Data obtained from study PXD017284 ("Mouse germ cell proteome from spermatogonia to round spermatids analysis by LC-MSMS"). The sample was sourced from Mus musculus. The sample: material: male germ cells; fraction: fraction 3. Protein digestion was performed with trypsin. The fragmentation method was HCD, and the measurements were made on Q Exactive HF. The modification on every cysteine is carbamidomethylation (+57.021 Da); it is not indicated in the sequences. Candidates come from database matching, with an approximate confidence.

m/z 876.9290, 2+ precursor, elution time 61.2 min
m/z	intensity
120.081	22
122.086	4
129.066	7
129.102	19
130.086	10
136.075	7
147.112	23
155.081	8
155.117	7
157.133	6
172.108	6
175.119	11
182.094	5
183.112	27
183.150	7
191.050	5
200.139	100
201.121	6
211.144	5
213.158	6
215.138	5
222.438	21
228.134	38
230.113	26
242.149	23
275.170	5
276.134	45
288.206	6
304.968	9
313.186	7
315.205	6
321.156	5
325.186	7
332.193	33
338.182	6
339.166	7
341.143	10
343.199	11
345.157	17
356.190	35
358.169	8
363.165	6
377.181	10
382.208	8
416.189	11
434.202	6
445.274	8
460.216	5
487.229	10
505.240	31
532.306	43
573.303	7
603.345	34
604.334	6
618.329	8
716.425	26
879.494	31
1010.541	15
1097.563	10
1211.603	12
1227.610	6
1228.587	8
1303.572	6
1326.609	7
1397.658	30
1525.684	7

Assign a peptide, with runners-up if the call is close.
1. NLQADNSMYLASLGQK | near certain, 99%

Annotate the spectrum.
y1	147.112
y2	275.170
y3	332.193
y4	445.274
y5	532.306
y6	603.345
y7	716.425
y8	879.494
y9	1010.541
y10	1097.563
y11	1211.603
y13	1397.658
b2	228.134
b3	356.190
y1-H2O	129.102
y1-NH3	130.086
b3-H2O	338.182
b3-NH3	339.166
a2	200.139
SL-H2O internal	183.112
SL internal	201.121
LQ internal	242.149
LQA internal	313.186
imm Y	136.075

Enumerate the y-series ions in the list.
y1, y2, y3, y4, y5, y6, y7, y8, y9, y10, y11 and y13.

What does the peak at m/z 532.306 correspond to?
The peak at m/z 532.306 belongs to y5, i.e. the last 5 residues (SLGQK), charge 1+.

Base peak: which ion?
The signal at m/z 200.139 corresponds to a2, namely the first 2 residues (NL), charge 1+, minus CO.

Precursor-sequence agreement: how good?
A theoretical m/z of 876.9329 puts the error at -4.4 ppm.